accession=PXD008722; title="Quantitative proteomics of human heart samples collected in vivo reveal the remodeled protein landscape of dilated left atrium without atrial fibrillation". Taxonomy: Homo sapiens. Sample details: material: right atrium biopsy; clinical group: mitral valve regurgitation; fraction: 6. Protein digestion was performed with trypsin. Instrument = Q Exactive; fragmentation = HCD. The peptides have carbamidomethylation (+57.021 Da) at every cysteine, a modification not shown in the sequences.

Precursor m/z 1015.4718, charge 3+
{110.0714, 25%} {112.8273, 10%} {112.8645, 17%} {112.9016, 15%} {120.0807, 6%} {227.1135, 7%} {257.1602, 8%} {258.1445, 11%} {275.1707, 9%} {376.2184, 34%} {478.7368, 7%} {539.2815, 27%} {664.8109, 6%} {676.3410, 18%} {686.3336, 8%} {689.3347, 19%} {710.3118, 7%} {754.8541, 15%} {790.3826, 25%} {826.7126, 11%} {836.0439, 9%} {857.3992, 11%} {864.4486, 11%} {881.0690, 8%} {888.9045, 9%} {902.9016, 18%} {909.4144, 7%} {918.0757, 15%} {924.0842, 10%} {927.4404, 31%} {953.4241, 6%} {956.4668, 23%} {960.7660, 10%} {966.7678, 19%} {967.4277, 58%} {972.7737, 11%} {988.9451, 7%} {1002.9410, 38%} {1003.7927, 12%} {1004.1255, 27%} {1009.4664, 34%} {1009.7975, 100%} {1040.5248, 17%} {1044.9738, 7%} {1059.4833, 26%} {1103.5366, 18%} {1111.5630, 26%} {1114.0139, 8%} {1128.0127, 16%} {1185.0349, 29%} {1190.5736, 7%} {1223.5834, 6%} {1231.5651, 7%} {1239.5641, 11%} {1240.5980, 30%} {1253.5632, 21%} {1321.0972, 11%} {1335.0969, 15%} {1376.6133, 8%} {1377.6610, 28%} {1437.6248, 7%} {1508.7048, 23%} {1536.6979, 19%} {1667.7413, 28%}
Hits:
  SRWQQGNVFSCSVMHEALHNHYTQK (prob. 99%)
Formula: C131H194N42O39S2
Precursor error: +0.2 ppm
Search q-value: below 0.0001
Neutral mass: 3043.394 Da
Labelled peaks:
1009.7975,p-NH3+++
967.4277,b16++
1002.9410,b17++
376.2184,y3+
1009.4664,p-H2O+++
927.4404,y7+
1240.5980,y10+
1185.0349,b20++
1377.6610,y11+
1667.7413,b14+
539.2815,y4+
1111.5630,y9+
1059.4833,b18++
110.0714,imm H
790.3826,y6+
956.4668,b8+
1508.7048,y12+
1253.5632,b21++
689.3347,y11++
1536.6979,b13+
1103.5366,b9+
902.9016,b15++
676.3410,y5+
1040.5248,y8+
1128.0127,b19++
1335.0969,b22++
754.8541,y12++
258.1445,y2-NH3+
857.3992,b7+
275.1707,y2+
1376.6133,b23-H2O++
686.3336,b5+
257.1602,y2-H2O+
1190.5736,b10+
1044.9738,y17++
1437.6248,b12+
478.7368,b8++
710.3118,b12-H2O++
227.1135,b2-NH3+
120.0807,imm F
1223.5834,y10-NH3+